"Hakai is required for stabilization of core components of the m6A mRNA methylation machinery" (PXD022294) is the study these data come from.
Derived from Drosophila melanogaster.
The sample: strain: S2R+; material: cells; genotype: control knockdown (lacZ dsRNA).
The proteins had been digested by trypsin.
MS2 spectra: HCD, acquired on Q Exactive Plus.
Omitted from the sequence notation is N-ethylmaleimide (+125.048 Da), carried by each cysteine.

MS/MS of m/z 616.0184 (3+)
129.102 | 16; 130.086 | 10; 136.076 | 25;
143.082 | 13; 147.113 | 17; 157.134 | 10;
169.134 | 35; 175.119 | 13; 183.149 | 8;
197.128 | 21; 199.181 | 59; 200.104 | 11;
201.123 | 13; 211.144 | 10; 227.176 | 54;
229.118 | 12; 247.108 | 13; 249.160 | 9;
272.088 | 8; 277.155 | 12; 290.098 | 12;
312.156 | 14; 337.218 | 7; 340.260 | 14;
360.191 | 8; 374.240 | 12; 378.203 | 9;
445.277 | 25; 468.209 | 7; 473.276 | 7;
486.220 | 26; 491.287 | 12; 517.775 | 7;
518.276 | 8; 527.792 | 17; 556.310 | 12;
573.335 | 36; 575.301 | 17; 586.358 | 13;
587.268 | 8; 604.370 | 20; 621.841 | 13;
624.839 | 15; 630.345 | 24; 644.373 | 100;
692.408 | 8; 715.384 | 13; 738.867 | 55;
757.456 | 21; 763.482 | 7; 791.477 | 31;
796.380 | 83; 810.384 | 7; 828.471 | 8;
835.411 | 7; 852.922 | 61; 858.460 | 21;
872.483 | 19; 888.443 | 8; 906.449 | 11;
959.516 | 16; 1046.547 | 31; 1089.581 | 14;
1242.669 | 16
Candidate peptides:
* ILLYTPVSSDIAQANIK, 99%
Mods: none | Elemental formula: C84H140N20O26 | Intensity explained: 60% | Bond coverage: 12 of 16 | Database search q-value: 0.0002 | Protein's organism: Drosophila melanogaster
Explained peaks:
129.102 | 16 = y1-18; 130.086 | 10 = y1-17; 136.076 | 25 = Y immonium;
143.082 | 13 = none; 147.113 | 17 = y1; 157.134 | 10 = none;
169.134 | 35 = internal PV-28; 175.119 | 13 = none; 183.149 | 8 = none;
197.128 | 21 = internal PV; 199.181 | 59 = a2; 200.104 | 11 = internal AQ;
201.123 | 13 = internal DI-28; 211.144 | 10 = none; 227.176 | 54 = b2;
229.118 | 12 = internal DI; 247.108 | 13 = none; 249.160 | 9 = internal LY-28;
272.088 | 8 = internal SSD-18; 277.155 | 12 = internal LY; 290.098 | 12 = internal SSD;
312.156 | 14 = none; 337.218 | 7 = none; 340.260 | 14 = b3;
360.191 | 8 = internal LYT-18; 374.240 | 12 = y3; 378.203 | 9 = internal LYT;
445.277 | 25 = y4; 468.209 | 7 = none; 473.276 | 7 = none;
486.220 | 26 = internal PVSSD; 491.287 | 12 = internal LLYT; 517.775 | 7 = none;
518.276 | 8 = none; 527.792 | 17 = none; 556.310 | 12 = y5-17;
573.335 | 36 = y5; 575.301 | 17 = none; 586.358 | 13 = b5-18;
587.268 | 8 = none; 604.370 | 20 = b5; 621.841 | 13 = y12(2+);
624.839 | 15 = none; 630.345 | 24 = none; 644.373 | 100 = y6;
692.408 | 8 = none; 715.384 | 13 = none; 738.867 | 55 = none;
757.456 | 21 = y7; 763.482 | 7 = none; 791.477 | 31 = none;
796.380 | 83 = none; 810.384 | 7 = none; 828.471 | 8 = none;
835.411 | 7 = none; 852.922 | 61 = none; 858.460 | 21 = y16-17(2+);
872.483 | 19 = y8; 888.443 | 8 = none; 906.449 | 11 = none;
959.516 | 16 = y9; 1046.547 | 31 = y10; 1089.581 | 14 = b10;
1242.669 | 16 = y12